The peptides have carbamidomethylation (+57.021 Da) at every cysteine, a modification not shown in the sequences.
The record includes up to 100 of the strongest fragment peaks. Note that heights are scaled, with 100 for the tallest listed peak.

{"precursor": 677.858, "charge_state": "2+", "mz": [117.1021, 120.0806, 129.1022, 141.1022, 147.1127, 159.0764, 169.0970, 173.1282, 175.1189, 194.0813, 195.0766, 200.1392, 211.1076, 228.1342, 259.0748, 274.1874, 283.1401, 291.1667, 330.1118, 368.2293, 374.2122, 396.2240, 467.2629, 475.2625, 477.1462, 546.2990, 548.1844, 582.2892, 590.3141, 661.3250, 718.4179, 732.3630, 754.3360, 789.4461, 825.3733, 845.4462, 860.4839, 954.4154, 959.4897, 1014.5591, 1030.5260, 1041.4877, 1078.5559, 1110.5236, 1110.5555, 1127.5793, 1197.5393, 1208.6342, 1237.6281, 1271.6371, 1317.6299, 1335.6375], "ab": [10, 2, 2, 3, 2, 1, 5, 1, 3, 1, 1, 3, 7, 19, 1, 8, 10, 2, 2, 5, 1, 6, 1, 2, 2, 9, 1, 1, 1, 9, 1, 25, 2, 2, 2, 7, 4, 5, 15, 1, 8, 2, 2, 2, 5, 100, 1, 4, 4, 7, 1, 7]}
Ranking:
1. VQPANIADATAQR [confident, 99%]
Modified residues: none; Chemical formula: C56H95N19O20; Calculated mass: 1353.7001 Da; Share of listed intensity explained: 75%; Backbone bonds with an ion: 10 of 12
Peak annotations: [(141.1022, "internal-PA-CO"), (169.0970, "internal-PA"), (175.1189, "y1"), (200.1392, "a2"), (211.1076, "b2-NH3"), (228.1342, "b2"), (283.1401, "internal-PAN"), (368.2293, "a4"), (374.2122, "y3"), (396.2240, "b4"), (467.2629, "internal-PANIA"), (475.2625, "y4"), (546.2990, "y5"), (582.2892, "internal-PANIAD"), (661.3250, "y6"), (732.3630, "y7"), (845.4462, "y8"), (959.4897, "y9"), (1030.5260, "y10"), (1110.5555, "y11-NH3"), (1127.5793, "y11"), (1237.6281, "y12-H2O")]

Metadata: The sample was obtained from Nicotiana benthamiana. Sample conditions: material: leaf nuclear fractions and isolated Cajal bodies; extract: fluorescence-activated sorted nuclei and particles, crosslink reversed; method: label-free, Orbitrap Exploris 480, top20 HCD; pooled peak list. Protease for the digest: trypsin. Fragment peaks have been charge-reduced to 1+ wherever their charge could be determined.